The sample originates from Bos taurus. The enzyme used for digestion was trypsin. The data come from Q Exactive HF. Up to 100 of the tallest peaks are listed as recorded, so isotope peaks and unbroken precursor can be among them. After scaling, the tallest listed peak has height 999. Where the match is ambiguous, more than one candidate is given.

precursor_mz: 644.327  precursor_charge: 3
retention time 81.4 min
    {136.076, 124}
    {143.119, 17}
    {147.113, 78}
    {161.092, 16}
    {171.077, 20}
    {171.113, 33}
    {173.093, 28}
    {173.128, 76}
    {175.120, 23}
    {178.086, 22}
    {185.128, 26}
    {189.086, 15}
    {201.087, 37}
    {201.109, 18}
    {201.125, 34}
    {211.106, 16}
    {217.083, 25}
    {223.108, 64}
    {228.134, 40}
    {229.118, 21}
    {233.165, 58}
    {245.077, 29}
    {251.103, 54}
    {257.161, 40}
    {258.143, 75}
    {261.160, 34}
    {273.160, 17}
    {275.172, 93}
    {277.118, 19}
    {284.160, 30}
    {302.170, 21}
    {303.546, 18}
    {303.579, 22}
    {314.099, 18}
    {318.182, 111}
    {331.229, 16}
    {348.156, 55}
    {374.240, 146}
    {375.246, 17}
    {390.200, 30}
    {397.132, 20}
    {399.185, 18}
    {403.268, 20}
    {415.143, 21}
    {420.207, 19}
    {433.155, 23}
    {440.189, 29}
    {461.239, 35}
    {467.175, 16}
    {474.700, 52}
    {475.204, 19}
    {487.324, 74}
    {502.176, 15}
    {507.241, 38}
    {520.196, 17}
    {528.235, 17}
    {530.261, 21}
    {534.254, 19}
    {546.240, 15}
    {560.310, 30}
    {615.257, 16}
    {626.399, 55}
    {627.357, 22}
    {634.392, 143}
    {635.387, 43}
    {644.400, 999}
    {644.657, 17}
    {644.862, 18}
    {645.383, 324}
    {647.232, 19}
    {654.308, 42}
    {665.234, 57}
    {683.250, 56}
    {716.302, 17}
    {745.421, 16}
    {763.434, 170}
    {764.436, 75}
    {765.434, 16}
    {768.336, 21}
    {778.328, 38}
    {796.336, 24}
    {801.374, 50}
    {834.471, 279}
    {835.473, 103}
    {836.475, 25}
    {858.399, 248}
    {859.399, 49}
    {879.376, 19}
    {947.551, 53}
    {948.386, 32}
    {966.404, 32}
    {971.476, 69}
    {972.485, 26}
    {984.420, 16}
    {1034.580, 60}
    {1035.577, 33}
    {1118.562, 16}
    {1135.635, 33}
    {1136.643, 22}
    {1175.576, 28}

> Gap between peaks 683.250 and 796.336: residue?
The two peaks differ by 113.086; this matches leucine or isoleucine (L/I), residue mass 113.084.

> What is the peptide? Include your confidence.
* YSTDESITSLAEFIVQK: 99%

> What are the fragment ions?
imm. Y 136.076 | y(1) 147.113 | int(ST-CO) 161.092 | int(ST-H2O) 171.077 | int(AE-CO) 173.093 | int(SI-CO) 173.128 | int(LA) 185.128 | int(ST) 189.086 | int(AE) 201.087 | int(SI) 201.125 | int(TD) 217.083 | a(2) 223.108 | int(VQ) 228.134 | int(FI-CO) 233.165 | int(DE) 245.077 | b(2) 251.103 | y(2)-H2O 257.161 | y(2)-NH3 258.143 | int(FI) 261.160 | y(2) 275.172 | int(EF) 277.118 | int(SIT-H2O) 284.160 | int(SIT) 302.170 | int(AEF) 348.156 | y(3) 374.240 | y(3) isotope 375.246 | int(EFI) 390.200 | int(STDE) 433.155 | int(LAEF) 461.239 | b(4) 467.175 | y(4) 487.324 | y(5) 634.392 | b(6)-H2O 665.234 | b(6) 683.250 | y(6)-H2O 745.421 | y(6) 763.434 | y(6) isotope 764.436 | y(6) 2nd isotope 765.434 | a(7) 768.336 | b(7)-H2O 778.328 | b(7) 796.336 | y(7) 834.471 | y(7) isotope 835.473 | y(7) 2nd isotope 836.475 | b(8)-H2O 879.376 | y(8) 947.551 | b(9)-H2O 966.404 | b(9) 984.420 | y(9) 1034.580 | y(9) isotope 1035.577 | y(10) 1135.635 | y(10) isotope 1136.643
Likely interfering peptide: LGFLGFFSTGDK (2+), giving b(2) 171.113 | b(3) 318.182 | y(4) 420.207 | y(5) 507.241 | y(6) 654.308 | y(7) 801.374 | y(8) 858.399 | y(9) 971.476 | y(11) 1175.576